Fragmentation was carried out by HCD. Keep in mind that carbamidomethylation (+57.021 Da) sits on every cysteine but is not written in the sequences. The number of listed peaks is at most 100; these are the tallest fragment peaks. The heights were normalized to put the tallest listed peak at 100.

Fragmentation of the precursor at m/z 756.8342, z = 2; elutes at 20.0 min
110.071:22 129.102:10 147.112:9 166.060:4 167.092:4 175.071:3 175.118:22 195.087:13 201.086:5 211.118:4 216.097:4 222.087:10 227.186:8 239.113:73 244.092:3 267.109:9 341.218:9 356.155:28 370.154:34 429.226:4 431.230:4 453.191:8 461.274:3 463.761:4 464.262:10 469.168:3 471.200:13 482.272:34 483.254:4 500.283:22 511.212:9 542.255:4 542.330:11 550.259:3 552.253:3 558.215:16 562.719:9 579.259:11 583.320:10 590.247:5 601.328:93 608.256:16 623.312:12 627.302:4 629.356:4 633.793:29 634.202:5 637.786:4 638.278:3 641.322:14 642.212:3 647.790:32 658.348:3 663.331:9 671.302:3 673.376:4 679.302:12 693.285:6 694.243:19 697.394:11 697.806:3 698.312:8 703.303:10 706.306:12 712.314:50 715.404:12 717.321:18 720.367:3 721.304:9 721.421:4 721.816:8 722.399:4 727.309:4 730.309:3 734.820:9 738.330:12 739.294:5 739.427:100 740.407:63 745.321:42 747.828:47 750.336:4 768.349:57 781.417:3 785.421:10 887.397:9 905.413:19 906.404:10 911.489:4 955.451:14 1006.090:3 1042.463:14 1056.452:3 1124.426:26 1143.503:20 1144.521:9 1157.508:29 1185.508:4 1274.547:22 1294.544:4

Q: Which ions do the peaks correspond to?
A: 356.155 y3, 558.215 y5, 671.302 y6, 768.349 y7, 905.413 y8, 1042.463 y9, 1143.503 y10, 1274.547 y11, 637.786 y11 2+, 706.306 y12 2+, 239.113 b2, 370.154 b3, 471.200 b4, 608.256 b5, 745.321 b6, 955.451 b8, 1157.508 b10, 579.259 b10 2+, 647.790 b11 2+, 712.314 b12 2+, 201.086 y2-H2O, 750.336 y7-H2O, 887.397 y8-H2O, 453.191 b4-H2O, 590.247 b5-H2O, 727.309 b6-H2O, 703.303 b12-H2O 2+, 211.118 a2, 717.321 a6, 747.828 parent-H2O 2+, 267.109 int. HE, 469.168 int. SDHE, 550.259 int. PISDH, 679.302 int. PISDHE, 110.071 immonium H

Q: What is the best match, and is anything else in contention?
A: THMTHHPISDHEA
ID confidence: almost certain, 99%

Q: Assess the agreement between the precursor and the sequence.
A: Compared with the calculated m/z (756.8361), the error amounts to -2.5 ppm.